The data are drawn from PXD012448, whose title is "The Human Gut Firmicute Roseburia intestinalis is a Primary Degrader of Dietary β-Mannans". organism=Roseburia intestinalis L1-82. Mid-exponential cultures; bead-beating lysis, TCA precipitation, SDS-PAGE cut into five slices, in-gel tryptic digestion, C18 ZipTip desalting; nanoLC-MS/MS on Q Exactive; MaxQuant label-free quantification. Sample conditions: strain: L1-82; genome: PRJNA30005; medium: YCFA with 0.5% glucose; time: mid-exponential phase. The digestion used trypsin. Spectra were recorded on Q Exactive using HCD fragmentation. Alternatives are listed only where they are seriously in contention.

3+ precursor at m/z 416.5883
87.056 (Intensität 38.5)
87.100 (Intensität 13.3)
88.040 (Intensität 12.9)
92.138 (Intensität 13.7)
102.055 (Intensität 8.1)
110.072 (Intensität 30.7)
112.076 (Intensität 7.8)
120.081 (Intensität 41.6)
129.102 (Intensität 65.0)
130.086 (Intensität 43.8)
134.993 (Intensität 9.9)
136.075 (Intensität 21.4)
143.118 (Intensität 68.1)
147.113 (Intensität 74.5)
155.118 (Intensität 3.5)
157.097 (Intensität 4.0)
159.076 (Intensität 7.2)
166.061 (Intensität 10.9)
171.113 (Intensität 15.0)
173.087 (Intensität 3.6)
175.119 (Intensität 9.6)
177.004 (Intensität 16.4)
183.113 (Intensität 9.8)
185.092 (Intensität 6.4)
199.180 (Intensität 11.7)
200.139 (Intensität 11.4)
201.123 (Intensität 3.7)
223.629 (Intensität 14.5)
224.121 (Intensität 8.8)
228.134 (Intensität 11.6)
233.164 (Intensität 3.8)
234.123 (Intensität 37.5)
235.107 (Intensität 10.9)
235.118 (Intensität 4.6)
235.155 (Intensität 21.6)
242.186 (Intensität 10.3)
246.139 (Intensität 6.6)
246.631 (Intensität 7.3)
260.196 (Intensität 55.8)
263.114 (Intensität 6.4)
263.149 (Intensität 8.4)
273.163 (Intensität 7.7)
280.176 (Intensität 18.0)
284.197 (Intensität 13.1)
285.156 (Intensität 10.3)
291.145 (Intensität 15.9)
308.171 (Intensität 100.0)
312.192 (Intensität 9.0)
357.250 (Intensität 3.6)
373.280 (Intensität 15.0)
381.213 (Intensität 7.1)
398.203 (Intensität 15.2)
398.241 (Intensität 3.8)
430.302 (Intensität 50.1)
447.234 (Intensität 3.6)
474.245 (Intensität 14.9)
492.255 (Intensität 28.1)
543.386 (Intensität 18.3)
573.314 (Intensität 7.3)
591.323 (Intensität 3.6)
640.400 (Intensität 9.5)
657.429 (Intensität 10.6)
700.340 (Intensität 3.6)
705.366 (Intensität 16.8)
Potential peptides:
* (+57.02)-LHPSVNLGIIK - 0.90
Theoretical neutral mass: 1246.7398 Da | Precursor mass error: +2.7 ppm | Share of listed intensity explained: 68% | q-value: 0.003 | Protein: Glutamate dehydrogenase (gdh, C7G5J4) | Species: Roseburia intestinalis | Neutral mass: 1246.743 Da
Assignments: 308.171 is b2+ | 147.113 is y1+ | 143.118 is a1+ | 129.102 is y1-H2O+ | 260.196 is y2+ | 430.302 is y4+ | 130.086 is y1-NH3+ | 87.056 is N immonium | 110.072 is H immonium | 492.255 is b4+ | 543.386 is y5+ | 280.176 is a2+ | 705.366 is b6+ | 398.203 is int. PSVN | 171.113 is b1+ | 373.280 is y3+ | 474.245 is b4-H2O+ | 284.197 is int. LGI | 228.134 is int. NL | 200.139 is int. NL-CO | 657.429 is y6+ | 285.156 is int. NLG | 242.186 is y2-H2O+ | 640.400 is y6-NH3+ | 573.314 is b5-H2O+ | 246.631 is b4++ | 185.092 is int. PS | 235.118 is int. HP | 157.097 is int. PS-CO | 398.241 is int. NLGI | 591.323 is b5+